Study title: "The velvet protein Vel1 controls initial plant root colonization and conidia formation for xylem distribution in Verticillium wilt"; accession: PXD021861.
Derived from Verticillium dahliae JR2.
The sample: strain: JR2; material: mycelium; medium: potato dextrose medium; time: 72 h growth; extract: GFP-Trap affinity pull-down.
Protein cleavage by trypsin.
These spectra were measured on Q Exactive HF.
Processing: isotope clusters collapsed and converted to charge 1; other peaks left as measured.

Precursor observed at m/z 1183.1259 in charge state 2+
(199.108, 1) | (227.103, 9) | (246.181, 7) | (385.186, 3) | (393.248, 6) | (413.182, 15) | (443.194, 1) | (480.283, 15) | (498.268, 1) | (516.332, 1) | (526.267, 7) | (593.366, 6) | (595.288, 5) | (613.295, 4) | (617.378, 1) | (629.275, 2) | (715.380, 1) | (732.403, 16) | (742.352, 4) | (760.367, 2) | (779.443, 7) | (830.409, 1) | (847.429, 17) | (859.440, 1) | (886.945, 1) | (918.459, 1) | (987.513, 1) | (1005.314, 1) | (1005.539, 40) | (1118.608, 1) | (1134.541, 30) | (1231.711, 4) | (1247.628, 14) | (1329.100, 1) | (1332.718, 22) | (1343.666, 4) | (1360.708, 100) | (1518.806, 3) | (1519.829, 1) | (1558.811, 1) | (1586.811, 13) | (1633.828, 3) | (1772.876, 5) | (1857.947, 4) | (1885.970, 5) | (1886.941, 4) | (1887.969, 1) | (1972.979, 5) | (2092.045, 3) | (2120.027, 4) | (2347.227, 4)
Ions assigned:
y2 +VK: 246.181
y3 +F: 393.248
y4 +S: 480.283
y5 +L: 593.366
y6 +W: 779.443
y8 +PE: 1005.539
y9 +I: 1118.608
y10 +L: 1231.711
y13 +ATD: 1518.806
y14 +D: 1633.828
b4: 516.332
b5 +T: 617.378
b6 +D: 732.403
b7 +D: 847.429
b8 +A: 918.459
b10 +TD: 1134.541
b11 +L: 1247.628
b12 +I: 1360.708
b14 +PE: 1586.811
b15 +W: 1772.876
b15++: 886.945
b16 +L: 1885.970
b17 +S: 1972.979
y18-H2O: 2092.045
b6-NH3: 715.380
b7-NH3: 830.409
b12-NH3: 1343.666
a12: 1332.718
a14: 1558.811
int. PE-CO: 199.108
int. PE: 227.103
int. PEW: 413.182
int. IPEW: 526.267
int. PEWLS: 613.295
int. PEWLSF: 760.367
Suggested sequence: RVFITDDATDLIPEWLSFVK
Est. probability: 0.99
Alternatives: none
Mods: none
Elemental formula: C111H169N25O32
Precursor error: +0.3 ppm
Backbone bonds with an ion: 13 of 19
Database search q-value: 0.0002